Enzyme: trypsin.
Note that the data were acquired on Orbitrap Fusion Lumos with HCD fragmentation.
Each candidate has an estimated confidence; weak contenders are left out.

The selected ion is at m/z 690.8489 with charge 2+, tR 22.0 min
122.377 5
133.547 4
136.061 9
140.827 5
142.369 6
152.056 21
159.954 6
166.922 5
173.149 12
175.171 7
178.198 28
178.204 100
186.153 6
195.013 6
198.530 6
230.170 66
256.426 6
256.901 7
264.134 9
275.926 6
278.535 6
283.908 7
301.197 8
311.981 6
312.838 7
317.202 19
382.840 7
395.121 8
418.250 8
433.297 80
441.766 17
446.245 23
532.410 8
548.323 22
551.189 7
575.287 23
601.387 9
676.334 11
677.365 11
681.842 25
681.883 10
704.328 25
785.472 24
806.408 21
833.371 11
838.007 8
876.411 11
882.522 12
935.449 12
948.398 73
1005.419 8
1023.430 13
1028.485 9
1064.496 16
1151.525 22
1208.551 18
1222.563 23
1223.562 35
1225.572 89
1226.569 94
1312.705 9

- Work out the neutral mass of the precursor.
  The expression (m/z − 1.00728) × 2 evaluates to 1379.683 Da.

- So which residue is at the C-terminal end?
  Lysine, i.e. K.

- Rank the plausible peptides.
  (+229.16)-SEEEEDGK(+229.16)
Confidence: near certain, 99%
Other candidates: none

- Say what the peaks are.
  230.170	intact tag
317.202	b1
418.250	a2
433.297	y2
446.245	b2
548.323	y3
575.287	b3
676.334	a4
677.365	y4
681.842	precursor-H2O 2+
704.328	b4
806.408	y5
833.371	b5
935.449	y6
948.398	b6
1005.419	b7
1064.496	y7

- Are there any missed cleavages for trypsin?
  It has none.

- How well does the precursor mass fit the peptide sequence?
  Calculation gives m/z 690.8484, hence an error of +0.8 ppm.

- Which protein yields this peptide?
  DNA topoisomerase 1 (Top1, Q04750), residues 167 to 174.